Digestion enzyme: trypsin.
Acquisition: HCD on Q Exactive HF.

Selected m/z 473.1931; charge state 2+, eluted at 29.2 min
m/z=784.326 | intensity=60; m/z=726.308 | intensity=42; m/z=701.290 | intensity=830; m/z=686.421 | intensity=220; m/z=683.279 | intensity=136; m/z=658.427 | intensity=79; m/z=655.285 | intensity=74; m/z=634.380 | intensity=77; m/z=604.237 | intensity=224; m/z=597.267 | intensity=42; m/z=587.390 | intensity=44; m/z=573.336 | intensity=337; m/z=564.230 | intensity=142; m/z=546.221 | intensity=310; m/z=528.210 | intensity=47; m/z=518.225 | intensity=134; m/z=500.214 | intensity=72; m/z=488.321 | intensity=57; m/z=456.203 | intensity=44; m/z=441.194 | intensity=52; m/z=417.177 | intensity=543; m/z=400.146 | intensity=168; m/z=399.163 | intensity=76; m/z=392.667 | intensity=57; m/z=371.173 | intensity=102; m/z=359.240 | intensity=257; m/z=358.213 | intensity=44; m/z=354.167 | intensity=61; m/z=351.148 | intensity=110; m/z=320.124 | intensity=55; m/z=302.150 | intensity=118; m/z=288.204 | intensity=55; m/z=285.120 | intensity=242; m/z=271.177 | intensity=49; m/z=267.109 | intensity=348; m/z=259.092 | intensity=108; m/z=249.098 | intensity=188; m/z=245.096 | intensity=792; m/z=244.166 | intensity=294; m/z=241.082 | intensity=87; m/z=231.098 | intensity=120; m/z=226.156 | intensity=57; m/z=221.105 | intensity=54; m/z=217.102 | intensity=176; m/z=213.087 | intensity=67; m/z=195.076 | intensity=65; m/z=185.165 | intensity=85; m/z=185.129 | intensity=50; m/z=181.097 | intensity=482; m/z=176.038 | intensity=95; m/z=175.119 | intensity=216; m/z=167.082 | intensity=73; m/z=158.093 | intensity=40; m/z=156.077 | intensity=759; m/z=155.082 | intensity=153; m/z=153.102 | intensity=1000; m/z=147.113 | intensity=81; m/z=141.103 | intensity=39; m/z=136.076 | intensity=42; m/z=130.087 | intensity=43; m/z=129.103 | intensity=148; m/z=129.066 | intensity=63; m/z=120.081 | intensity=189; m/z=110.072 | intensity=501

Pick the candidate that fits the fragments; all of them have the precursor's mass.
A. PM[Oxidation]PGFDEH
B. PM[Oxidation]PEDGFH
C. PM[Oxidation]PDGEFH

Option A: PM[Oxidation]PGFDEH. Tally of matched b and y ions: 7 for A, 5 for B and 5 for C.

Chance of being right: 99%
Peak labels:
| m/z | ion |
|---|---|
| 110.072 | imm(H) |
| 120.081 | imm(F) |
| 156.077 | y1 |
| 181.097 | b2-CH4SO |
| 217.102 | a2 |
| 245.096 | b2 |
| 267.109 | y2-H2O |
| 285.120 | y2 |
| 302.150 | PGF internal |
| 320.124 | GFD internal |
| 351.148 | y6^2+ |
| 400.146 | y3 |
| 417.177 | PGFD internal |
| 441.194 | parent-CH4SO^2+ |
| 546.221 | PGFDE internal |
| 597.267 | b6-CH4SO |
| 604.237 | y5 |
| 683.279 | y6-H2O |
| 701.290 | y6 |
| 726.308 | b7-CH4SO |
| 784.326 | y7-CH4SO |